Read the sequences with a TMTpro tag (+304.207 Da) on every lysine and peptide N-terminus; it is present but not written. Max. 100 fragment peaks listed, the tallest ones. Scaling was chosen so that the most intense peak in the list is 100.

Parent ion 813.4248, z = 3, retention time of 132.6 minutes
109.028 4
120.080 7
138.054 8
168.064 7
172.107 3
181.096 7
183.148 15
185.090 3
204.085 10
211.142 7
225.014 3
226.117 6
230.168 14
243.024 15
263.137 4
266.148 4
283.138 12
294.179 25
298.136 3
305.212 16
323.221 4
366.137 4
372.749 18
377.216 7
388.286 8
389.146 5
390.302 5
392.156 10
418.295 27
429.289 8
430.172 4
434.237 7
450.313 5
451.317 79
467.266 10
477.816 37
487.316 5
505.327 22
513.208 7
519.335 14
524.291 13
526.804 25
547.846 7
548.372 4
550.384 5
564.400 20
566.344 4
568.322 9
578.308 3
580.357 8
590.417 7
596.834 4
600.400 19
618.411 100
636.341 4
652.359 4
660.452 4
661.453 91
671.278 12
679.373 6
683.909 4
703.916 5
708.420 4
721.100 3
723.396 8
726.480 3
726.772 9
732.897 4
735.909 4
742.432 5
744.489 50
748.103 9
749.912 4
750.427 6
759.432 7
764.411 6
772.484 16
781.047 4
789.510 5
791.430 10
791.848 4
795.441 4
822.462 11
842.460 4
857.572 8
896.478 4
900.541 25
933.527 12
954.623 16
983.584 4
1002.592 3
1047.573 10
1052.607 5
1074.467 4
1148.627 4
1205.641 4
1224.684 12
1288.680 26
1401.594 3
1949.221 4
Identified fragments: y1 +K = 451.317; y2 +L = 564.400; y3 +P = 661.453; y4 +T[Phospho] = 842.460; y6 +PI = 1052.607; y6++ = 526.804; b1 +I = 418.295; b2 +S = 505.327; b3 +L = 618.411; b5 +PG = 772.484; b6 +Q = 900.541; b7 +M[Oxidation] = 1047.573; b8 +T = 1148.627; b9 +G = 1205.641; y4-H3PO4 = 744.489; y4-H3PO4++ = 372.749; y5-H3PO4 = 857.572; y5-H3PO4++ = 429.289; y6-H3PO4 = 954.623; y6-H3PO4++ = 477.816; y7-H3PO4++ = 568.322; y8-H3PO4++ = 596.834; b2-H2O = 487.316; b3-H2O = 600.400; b7-CH4SO = 983.584; b10-H3PO4 = 1288.680; a1 = 390.302; a3 = 590.417; int. LP-CO = 183.148; int. LP = 211.142; int. PGQ = 283.138; int. T[Phospho]PI = 392.156; int. PGQM[Oxidation] = 430.172; tag ion = 305.212
Shortlist:
1. ISLPGQM[Oxidation]TGT[Phospho]PIT[Phospho]PLK, probability 0.99
Modified residues: oxidation on M7, phosphorylation on T10 and phosphorylation on T13 | Chemical formula: C90[13C]14H180N20[15N]4O35P2S | Monoisotopic mass: 2437.2590 Da | Mass error: -2.6 ppm | Share of listed intensity explained: 62% | Backbone bonds with an ion: 13 of 15 | Residues whose order the peaks leave open: P4-G5, P11-I12

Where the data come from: Sample conditions: fraction: 5. The proteins were cleaved with trypsin. Fragmentation method: HCD.